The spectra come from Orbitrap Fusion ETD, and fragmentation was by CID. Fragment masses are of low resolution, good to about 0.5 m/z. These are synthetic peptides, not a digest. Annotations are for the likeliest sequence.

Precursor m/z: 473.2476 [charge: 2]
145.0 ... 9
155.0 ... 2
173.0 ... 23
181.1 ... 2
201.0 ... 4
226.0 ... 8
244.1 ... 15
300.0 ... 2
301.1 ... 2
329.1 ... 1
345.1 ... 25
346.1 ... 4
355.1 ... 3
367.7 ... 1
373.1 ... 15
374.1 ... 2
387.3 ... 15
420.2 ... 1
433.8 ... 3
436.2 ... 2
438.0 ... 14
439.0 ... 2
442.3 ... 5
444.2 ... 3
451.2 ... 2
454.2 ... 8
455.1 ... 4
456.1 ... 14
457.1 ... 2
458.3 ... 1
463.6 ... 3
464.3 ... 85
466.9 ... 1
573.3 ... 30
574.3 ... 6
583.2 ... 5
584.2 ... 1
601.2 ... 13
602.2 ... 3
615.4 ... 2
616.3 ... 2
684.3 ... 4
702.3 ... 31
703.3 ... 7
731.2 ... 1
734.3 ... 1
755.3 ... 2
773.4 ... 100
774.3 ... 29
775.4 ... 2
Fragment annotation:
* 345.1 = y3
* 573.3 = y5
* 773.4 = y7
* 387.3 = y7 2+
* 438.0 = y8 2+
* 173.0 = b2
* 373.1 = b4
* 601.2 = b6
* 155.0 = b2-H2O
* 226.0 = b3-H2O
* 355.1 = b4-H2O
* 454.2 = b5-H2O
* 583.2 = b6-H2O
* 145.0 = a2
* 444.2 = a5
* 244.1 = y2 or b3
* 702.3 = y6 or b7
* 464.3 = precursor-H2O 2+
* 374.1 = b4 13C
* 574.3 = y5 13C
* 584.2 = b6-H2O 13C
* 602.2 = b6 13C
* 774.3 = y7 13C
Possible sequences:
#1 ATAEVETPK (99%)
Mods: none
Explained intensity: 85%
Bond coverage: 4 of 8
Cleavage: one end was not made by the enzyme
Residues the ladder does not order: A3-E4, V5-E6, T7-K9